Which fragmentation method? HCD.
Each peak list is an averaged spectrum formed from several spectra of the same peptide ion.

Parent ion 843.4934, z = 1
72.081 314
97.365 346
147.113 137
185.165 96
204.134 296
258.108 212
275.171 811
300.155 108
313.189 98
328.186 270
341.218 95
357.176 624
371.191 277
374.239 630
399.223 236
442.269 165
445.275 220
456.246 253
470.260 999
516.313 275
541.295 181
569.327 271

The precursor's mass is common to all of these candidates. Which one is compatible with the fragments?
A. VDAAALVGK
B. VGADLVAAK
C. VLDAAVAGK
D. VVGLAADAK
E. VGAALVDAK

Answer: C (VLDAAVAGK). b and y ions that find a matching peak: 4 for A, 2 for B, 10 for C, 1 for D and 1 for E.

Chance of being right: 99%
Explained peaks: 72.081 imm V; 147.113 y1; 185.165 a2; 204.134 y2; 258.108 int(DAA); 275.171 y3; 300.155 int(LDA); 313.189 int(AAVA); 328.186 b3; 357.176 int(DAAV); 371.191 int(LDAA); 374.239 y4; 399.223 b4; 442.269 a5; 445.275 y5; 470.260 b5; 516.313 y6; 569.327 b6